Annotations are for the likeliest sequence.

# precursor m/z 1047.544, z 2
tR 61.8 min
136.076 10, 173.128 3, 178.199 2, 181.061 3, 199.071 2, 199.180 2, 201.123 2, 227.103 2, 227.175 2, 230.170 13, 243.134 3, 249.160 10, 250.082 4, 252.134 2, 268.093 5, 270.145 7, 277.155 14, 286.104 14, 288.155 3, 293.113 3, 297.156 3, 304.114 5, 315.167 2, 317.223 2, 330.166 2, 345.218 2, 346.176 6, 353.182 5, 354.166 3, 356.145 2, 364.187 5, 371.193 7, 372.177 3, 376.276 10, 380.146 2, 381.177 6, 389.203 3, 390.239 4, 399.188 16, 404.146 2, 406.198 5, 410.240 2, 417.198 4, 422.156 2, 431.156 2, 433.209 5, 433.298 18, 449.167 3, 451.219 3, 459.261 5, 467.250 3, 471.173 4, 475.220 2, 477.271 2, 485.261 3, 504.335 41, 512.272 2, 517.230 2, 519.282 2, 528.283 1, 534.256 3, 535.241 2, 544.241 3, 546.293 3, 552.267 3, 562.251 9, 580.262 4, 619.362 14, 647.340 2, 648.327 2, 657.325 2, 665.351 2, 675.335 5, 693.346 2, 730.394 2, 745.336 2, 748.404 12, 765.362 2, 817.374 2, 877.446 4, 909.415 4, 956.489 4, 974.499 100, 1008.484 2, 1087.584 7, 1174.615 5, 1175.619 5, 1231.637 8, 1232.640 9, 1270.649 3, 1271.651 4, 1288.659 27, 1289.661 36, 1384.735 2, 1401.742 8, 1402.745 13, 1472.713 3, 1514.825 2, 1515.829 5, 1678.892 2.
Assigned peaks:
| m/z | ion |
|---|---|
| 376.276 | y1 |
| 433.298 | y2 |
| 504.335 | y3 |
| 619.362 | y4 |
| 748.404 | y5 |
| 877.446 | y6 |
| 974.499 | y7 |
| 1087.584 | y8 |
| 1174.615 | y9 |
| 1231.637 | y10 |
| 1288.659 | y11 |
| 1401.742 | y12 |
| 1514.825 | y13 |
| 304.114 | b3 |
| 417.198 | b4 |
| 580.262 | b5 |
| 693.346 | b6 |
| 730.394 | y5-18 |
| 956.489 | y7-18 |
| 1270.649 | y11-18 |
| 199.071 | b2-18 |
| 286.104 | b3-18 |
| 399.188 | b4-18 |
| 562.251 | b5-18 |
| 675.335 | b6-18 |
| 389.203 | a4 |
| 552.267 | a5 |
| 665.351 | a6 |
| 173.128 | int SI-28 |
| 199.180 | int LI-28 |
| 201.123 | int SI |
| 227.103 | int PE |
| 227.175 | int LI |
| 249.160 | int IY-28 |
| 270.145 | int SSI-18 |
| 277.155 | int IY |
| 288.155 | int SSI |
| 315.167 | int IGGS |
| 346.176 | int SIY-18 |
| 356.145 | int PEE |
| 364.187 | int SIY |
| 390.239 | int IYL |
| 451.219 | int SSIY |
| 471.173 | int PEED |
| 477.271 | int SIYL |
| 136.076 | imm. Y |
| 230.170 | whole tag |
| 1175.619 | y9 M+1 |
| 1232.640 | y10 M+1 |
| 1271.651 | y11-18 M+1 |
| 1289.661 | y11 M+1 |
Match: ESSIYLIGGSIPEEDAGK[TMT6plex] - near certain, 99%
Modifications: a TMT 6/10/11-plex tag on K18; Molecular formula: C89[13C]4H149N20[15N]O33; Bonds covered: 15 of 17; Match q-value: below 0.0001

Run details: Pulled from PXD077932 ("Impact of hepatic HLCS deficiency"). Sample: Mus musculus. The sample: run type: fraction series; material: liver; genotype: Hlcs floxed; time: 24 h fasted; tmt mix: eGFP-injected control and iCre-injected Hlcs liver knockout; fraction: 23. Cleaved with trypsin. How were the spectra acquired? On Orbitrap Fusion Lumos, using HCD.